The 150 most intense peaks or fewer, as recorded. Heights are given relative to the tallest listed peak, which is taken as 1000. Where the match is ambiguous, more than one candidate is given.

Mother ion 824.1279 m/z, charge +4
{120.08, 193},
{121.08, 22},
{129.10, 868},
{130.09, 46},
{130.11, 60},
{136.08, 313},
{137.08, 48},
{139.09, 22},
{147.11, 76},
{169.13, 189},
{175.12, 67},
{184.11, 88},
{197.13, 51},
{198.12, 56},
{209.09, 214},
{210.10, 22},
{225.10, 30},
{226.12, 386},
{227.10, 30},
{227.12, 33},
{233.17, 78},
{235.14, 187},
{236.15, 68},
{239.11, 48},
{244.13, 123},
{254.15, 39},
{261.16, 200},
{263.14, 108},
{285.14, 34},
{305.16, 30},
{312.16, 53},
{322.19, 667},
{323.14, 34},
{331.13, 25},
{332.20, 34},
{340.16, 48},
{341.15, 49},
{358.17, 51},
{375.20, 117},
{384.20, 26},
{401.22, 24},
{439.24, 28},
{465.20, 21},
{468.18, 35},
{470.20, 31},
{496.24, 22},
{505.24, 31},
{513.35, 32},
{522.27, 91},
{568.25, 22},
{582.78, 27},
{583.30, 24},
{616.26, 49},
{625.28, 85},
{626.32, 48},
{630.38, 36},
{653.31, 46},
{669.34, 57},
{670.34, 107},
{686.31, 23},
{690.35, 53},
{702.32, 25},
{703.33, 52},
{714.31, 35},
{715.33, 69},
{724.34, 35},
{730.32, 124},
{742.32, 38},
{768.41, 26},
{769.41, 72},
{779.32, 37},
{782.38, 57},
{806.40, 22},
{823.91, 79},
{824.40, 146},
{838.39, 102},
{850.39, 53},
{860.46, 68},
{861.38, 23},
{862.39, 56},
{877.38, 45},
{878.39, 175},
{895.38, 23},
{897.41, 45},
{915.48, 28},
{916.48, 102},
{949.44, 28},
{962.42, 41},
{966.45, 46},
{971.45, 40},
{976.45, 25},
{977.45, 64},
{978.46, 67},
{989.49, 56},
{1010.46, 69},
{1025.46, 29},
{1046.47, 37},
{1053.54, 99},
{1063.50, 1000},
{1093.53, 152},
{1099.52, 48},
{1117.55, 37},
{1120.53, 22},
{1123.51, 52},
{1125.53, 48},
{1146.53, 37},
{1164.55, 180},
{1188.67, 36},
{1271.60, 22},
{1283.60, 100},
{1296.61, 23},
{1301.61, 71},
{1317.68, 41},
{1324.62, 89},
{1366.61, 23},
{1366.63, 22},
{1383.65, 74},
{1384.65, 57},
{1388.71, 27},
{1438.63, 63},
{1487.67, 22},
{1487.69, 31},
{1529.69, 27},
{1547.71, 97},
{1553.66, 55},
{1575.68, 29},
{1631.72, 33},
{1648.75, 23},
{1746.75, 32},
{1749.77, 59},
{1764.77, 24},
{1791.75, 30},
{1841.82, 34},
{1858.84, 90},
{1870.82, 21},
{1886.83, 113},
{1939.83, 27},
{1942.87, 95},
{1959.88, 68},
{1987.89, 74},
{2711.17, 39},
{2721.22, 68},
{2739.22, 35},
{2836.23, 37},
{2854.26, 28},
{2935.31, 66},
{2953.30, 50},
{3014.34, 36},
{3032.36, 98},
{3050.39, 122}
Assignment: DKPVDGTRPSPADSSGYFDHTPQNVGMDFR [90%]
Chemical formula: C141H209N41O49S
Theoretical neutral mass: 3292.4844 Da
Matched intensity: 40%
Cleavages seen: 17 of 29
Residues the ladder does not order: D1-K2, G6-S10, A12-S14, S15-D19, M27-D28
Peak annotations:
- 120.08: Imm-F
- 121.08: Imm-F iso1
- 136.08: Imm-Y
- 137.08: Imm-Y iso1
- 169.13: int(PV-CO)
- 175.12: y1+
- 197.13: int(PV)
- 226.12: b2-H2O+
- 227.10: b2-NH3+
- 227.12: b2-H2O+ iso1
- 239.11: int(HT)
- 244.13: b2+
- 305.16: y2-NH3+
- 312.16: int(PVD)
- 322.19: y2+
- 340.16: int(PQN)
- 384.20: b11+++
- 568.25: y4+
- 582.78: y10++
- 625.28: y5+
- 724.34: y6+
- 838.39: y7+
- 966.45: y8+
- 1046.47: y9-NH3+
- 1053.54: b10+
- 1063.50: y9+
- 1164.55: y10+
- 1283.60: y11-H2O+
- 1301.61: y11+
- 1870.82: y16+
- 1939.83: y17-H2O+
- 2721.22: y25-H2O+
- 2739.22: y25+
- 2836.23: y26-H2O+
- 2854.26: y26+
- 2935.31: y27-H2O+
- 2953.30: y27+
- 3032.36: y28-H2O+
- 3050.39: y28+

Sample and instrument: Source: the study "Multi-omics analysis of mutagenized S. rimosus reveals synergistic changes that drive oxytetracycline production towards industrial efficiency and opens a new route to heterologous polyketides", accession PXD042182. This sample is of Streptomyces rimosus subsp. rimosus origin. Sample conditions: material: cells. Proteins were subjected to digestion with trypsin. Acquisition instrument: Q Exactive HF. Where isotope peaks gave a fragment's charge, it was converted to its singly charged m/z.